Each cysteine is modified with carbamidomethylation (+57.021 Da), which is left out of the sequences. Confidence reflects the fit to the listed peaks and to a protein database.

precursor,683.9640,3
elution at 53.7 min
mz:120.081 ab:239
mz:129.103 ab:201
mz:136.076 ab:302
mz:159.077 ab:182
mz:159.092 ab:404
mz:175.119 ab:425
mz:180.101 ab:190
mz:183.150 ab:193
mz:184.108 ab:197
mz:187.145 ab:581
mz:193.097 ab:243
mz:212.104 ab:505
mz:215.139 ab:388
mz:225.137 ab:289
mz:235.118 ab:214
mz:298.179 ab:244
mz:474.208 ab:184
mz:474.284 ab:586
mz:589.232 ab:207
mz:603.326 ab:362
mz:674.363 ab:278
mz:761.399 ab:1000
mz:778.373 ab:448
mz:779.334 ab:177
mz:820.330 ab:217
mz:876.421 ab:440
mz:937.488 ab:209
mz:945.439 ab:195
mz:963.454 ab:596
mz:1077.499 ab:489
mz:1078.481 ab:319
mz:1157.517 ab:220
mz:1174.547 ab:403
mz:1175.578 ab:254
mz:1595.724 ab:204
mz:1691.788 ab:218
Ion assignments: [(175.119, "y1"), (474.284, "y3"), (603.326, "y4"), (674.363, "y5"), (761.399, "y6"), (876.421, "y7"), (963.454, "y8"), (1077.499, "y9"), (1174.547, "y10"), (589.232, "b5"), (945.439, "y8-H2O"), (1157.517, "y10-NH3"), (159.077, "internal TG"), (184.108, "internal PN-CO"), (212.104, "internal PN"), (159.092, "W immonium")]
Assignment: WTGEDSAEPNSDSAEWIR (99%)
Molecular formula: C87H124N24O34
Theoretical neutral mass: 2048.8712 Da
Mass error: -0.5 ppm

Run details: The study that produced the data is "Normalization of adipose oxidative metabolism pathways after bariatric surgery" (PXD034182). The sample analysed here came from Homo sapiens. Recorded for this sample: material: subcutaneous abdominal adipose tissue; clinical group: morbid obesity; time: baseline (at surgery). The peptides come from proteins digested with trypsin. Data were collected with HCD fragmentation on Q Exactive HF.